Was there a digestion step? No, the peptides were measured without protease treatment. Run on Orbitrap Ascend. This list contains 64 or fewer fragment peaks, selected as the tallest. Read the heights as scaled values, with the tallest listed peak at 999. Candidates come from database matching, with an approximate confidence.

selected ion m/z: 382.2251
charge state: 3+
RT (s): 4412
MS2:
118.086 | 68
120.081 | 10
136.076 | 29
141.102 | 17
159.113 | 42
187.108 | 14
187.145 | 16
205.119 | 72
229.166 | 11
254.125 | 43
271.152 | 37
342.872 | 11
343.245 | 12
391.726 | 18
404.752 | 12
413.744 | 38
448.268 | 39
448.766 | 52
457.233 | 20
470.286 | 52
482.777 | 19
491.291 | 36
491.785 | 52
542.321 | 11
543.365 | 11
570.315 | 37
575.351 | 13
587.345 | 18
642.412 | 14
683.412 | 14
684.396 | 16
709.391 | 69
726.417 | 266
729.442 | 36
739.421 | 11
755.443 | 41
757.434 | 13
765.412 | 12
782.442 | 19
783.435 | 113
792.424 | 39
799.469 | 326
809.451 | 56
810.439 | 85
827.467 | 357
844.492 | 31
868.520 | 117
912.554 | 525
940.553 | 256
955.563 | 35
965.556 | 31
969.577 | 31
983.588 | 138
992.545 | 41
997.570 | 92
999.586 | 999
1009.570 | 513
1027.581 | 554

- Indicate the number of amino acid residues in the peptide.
  The peptide has 9 residues.

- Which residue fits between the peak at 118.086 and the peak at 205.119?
  The distance between the peaks is 87.033, which fits the residue mass of serine (S), 87.032.

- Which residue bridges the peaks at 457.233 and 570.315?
  The spacing comes out at 113.082. That corresponds to leucine or isoleucine (L/I), residue mass 113.084.

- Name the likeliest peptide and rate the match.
  NRWLRTISV (confidence 0.99)

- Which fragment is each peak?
    118.086 y1
  205.119 y2
  575.351 y5
  271.152 b2
  457.233 b3
  570.315 b4
  726.417 b5
  827.467 b6
  940.553 b7
  1027.581 b8
  187.108 y2-H2O
  254.125 b2-NH3
  709.391 b5-NH3
  809.451 b6-H2O
  810.439 b6-NH3
  1009.570 b8-H2O
  542.321 a4
  799.469 a6
  912.554 a7
  999.586 a8

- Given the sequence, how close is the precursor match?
  Using the theoretical m/z of 382.2244, one obtains an error of +1.9 ppm.

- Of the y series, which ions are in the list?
  y1, y2 and y5.

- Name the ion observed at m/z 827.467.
  At m/z 827.467: b6, corresponding to the first 6 residues (NRWLRT), charge 1+.

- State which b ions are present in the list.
  b2, b3, b4, b5, b6, b7 and b8.